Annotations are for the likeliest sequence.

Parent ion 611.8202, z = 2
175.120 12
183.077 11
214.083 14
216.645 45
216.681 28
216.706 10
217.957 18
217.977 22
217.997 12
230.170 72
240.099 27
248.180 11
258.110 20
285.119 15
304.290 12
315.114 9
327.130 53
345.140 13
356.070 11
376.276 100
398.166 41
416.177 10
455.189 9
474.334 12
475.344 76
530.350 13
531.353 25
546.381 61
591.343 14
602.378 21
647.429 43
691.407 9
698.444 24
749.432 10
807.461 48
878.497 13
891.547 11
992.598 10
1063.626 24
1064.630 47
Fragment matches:
ion	m/z
y1	376.276
y2	475.344
whole tag	230.170
y3	546.381
b4-H2O	327.130
y5	807.461
y4	647.429
b5-H2O	398.166
b3-H2O	240.099
b3	258.110
y6	878.497
b4	345.140
b2-H2O	183.077
b5	416.177
What it could be: {"(+42.01)-ASGSAC(+57.02)TAVK(+229.16)": "very strong, 99%"}
Mods: acetylation on the N-terminus, carbamidomethylation on C6 and a TMT 6/10/11-plex tag on K10; Monoisotopic mass: 1221.6226 Da; Error: +2.6 ppm; Matched intensity: 57%; Bond coverage: 7 of 9; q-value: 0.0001; Species: Rattus norvegicus; Order not shown by the fragments: A1-G3

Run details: Source organism: Rattus norvegicus. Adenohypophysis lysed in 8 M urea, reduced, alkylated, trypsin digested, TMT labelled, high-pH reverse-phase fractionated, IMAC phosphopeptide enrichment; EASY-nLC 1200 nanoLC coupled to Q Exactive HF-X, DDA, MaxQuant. Conditions of this sample: material: adenohypophysis; multiplexed conditions: negative control and GnRH (gonadorelin) treated. enzyme=trypsin. Fragmentation method: HCD.